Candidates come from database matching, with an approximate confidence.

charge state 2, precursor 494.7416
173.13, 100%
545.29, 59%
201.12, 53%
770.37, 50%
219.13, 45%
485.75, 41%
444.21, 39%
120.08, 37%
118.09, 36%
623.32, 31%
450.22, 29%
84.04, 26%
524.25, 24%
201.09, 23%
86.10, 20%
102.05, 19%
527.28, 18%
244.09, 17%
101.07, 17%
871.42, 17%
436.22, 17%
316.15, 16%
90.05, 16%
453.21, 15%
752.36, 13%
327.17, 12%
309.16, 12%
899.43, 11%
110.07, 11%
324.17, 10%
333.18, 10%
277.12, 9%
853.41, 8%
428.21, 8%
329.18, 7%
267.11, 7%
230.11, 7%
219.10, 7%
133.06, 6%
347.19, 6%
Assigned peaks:
  90.05 y1
  219.10 y2
  324.17 b3
  453.21 b4
  524.25 b5
  623.32 b6
  899.43 b8
  450.22 b8++
  201.09 y2-H2O
  84.04 immonium E-H2O
  102.05 immonium E
  110.07 immonium H
  120.08 immonium F
Candidate sequences:
1. SVHEAVFEA | 0.99
Modifications: none; Calculated mass: 987.4662 Da; Mass error: +2.5 ppm; Bond coverage: 6 of 8; Taxon: Homo sapiens; Residues the ladder does not order: S1-H3

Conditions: Derived from Homo sapiens. Sample conditions: run type: fraction series; strain: SK-N-MC expressing HLA-A*02:01; material: cells; health: Ewing sarcoma; treatment: interferon gamma; dose: 100 IU/mL; time: 24 h; extract: HLA class I peptides (bb7.2 immunoprecipitation); fraction: 6. Peptides analyzed as is, no protease digest. Peptides were fragmented with HCD and the spectra were recorded on Orbitrap Fusion.